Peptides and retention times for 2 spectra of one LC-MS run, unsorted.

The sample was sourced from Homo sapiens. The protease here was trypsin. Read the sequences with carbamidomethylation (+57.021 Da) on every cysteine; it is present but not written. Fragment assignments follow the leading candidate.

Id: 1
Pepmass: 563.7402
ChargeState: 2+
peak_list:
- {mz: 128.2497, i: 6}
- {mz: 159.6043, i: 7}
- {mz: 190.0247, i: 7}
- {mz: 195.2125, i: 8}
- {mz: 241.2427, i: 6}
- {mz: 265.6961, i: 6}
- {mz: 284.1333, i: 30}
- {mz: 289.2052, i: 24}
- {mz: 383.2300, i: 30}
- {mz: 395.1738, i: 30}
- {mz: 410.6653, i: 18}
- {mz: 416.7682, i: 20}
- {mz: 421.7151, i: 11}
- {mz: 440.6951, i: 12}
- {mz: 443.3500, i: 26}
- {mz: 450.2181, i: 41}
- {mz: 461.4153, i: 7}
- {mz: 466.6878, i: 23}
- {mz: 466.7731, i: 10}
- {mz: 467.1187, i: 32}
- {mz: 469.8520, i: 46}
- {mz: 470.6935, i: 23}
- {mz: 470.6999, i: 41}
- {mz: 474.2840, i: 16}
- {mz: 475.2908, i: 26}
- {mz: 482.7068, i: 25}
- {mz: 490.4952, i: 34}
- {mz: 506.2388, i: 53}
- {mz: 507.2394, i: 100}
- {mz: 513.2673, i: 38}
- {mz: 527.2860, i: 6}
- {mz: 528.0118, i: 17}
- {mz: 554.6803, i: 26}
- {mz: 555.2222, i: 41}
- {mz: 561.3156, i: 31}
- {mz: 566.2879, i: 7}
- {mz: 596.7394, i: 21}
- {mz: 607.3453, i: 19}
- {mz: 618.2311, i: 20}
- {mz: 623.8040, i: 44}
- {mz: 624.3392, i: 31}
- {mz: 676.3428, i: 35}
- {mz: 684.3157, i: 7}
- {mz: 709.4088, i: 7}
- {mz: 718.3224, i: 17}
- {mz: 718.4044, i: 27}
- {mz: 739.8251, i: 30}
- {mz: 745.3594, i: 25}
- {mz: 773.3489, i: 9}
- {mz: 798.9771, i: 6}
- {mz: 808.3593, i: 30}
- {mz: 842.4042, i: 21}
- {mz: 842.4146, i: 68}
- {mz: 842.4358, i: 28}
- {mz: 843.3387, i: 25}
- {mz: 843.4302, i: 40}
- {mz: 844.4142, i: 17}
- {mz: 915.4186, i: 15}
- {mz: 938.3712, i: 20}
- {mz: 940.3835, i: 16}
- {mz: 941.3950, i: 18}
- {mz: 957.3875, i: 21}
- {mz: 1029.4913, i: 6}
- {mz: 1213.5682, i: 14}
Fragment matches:
  421.7151 y_7-H3PO4^2
  467.1187 PS[Phospho]DS internal
  470.6999 y_7^2
  474.2840 y_3
  555.2222 p-NH3^2
  561.3156 y_4
  676.3428 y_5
  745.3594 y_6-H3PO4
  842.4146 y_7-H3PO4
  843.3387 y_6
  940.3835 y_7
  941.3950 y_7 13C
Top candidate: WPS[Phospho]DSWIR [almost certain]
RT: 42.0 min

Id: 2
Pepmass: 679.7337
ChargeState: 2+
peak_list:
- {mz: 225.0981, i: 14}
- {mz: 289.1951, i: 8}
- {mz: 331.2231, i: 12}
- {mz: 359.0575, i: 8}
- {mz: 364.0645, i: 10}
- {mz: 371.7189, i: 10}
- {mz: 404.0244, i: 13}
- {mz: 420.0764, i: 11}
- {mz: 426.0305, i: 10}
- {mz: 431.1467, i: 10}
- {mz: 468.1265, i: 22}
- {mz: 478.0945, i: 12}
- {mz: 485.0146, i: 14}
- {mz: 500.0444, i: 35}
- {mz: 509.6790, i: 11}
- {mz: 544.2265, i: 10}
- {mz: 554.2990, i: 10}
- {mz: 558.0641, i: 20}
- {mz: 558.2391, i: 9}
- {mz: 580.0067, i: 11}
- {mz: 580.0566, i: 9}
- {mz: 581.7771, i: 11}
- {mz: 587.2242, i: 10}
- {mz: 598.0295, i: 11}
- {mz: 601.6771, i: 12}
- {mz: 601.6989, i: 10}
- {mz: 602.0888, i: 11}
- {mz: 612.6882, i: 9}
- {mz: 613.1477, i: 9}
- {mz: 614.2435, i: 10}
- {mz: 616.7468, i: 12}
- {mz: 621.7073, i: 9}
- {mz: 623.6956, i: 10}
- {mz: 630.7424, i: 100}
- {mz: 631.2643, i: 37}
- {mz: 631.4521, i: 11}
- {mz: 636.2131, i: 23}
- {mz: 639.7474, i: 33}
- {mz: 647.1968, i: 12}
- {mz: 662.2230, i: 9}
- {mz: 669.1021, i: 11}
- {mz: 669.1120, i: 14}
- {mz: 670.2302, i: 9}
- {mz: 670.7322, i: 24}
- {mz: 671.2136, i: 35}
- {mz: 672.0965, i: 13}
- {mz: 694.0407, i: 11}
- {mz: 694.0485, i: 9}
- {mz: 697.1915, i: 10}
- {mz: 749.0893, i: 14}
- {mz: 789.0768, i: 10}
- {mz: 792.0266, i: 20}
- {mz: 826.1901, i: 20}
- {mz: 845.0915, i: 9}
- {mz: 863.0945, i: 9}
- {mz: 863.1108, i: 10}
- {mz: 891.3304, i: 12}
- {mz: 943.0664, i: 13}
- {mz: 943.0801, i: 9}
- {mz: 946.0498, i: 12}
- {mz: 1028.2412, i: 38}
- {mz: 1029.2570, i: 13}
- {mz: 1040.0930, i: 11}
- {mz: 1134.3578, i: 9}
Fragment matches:
  225.0981 b_2
  331.2231 y_2
  468.1265 b_3
  602.0888 Y[Phospho]Y[Phospho]D internal
  630.7424 p-H3PO4^2
  636.2131 y_8^2
  670.7322 p-H2O^2
  671.2136 p-NH3^2
  826.1901 b_5
  891.3304 y_6
  1028.2412 b_7
  1134.3578 y_7
Top candidate: SHY[Phospho]Y[Phospho]DSDRR [highly likely]
RT: 4.8 min